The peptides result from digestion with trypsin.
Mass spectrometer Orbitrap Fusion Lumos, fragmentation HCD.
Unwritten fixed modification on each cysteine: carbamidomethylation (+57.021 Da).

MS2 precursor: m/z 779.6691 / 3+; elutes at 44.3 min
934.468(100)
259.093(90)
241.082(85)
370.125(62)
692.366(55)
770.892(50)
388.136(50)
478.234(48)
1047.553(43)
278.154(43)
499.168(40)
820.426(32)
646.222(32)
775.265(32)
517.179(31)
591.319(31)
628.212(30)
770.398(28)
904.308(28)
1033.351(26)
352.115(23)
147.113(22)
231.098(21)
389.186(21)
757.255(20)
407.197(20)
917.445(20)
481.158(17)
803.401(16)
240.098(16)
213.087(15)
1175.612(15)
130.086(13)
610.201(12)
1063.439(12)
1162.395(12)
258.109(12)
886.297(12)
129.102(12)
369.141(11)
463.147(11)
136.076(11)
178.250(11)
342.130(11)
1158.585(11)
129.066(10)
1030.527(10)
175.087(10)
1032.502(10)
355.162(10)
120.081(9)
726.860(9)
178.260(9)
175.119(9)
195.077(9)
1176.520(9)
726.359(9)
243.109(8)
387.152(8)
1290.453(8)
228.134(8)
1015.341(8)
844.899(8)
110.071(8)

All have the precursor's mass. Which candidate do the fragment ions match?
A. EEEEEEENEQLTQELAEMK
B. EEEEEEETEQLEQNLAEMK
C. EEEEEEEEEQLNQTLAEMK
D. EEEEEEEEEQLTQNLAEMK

Best fit: C

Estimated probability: 99%
Peak assignments: 129.10: y1-H2O, 130.09: y1-NH3, 147.11: y1, 228.13: internal LN, 231.10: a2, 240.10: internal EQ-H2O, 241.08: b2-H2O, 243.11: internal NQ, 258.11: internal EQ, 259.09: b2, 278.15: y2, 369.14: internal EEQ-H2O, 370.13: b3-H2O, 387.15: internal EEQ, 388.14: b3, 389.19: y3-H2O, 407.20: y3, 478.23: y4, 499.17: b4-H2O, 517.18: b4, 591.32: y5, 628.21: b5-H2O, 646.22: b5, 692.37: y6, 757.26: b6-H2O, 775.27: b6, 803.40: y7-NH3, 820.43: y7, 886.30: b7-H2O, 904.31: b7, 917.45: y8-NH3, 934.47: y8, 1015.34: b8-H2O, 1030.53: y9-NH3, 1033.35: b8, 1047.55: y9, 1158.59: y10-NH3, 1162.40: b9, 1175.61: y10, 1290.45: b10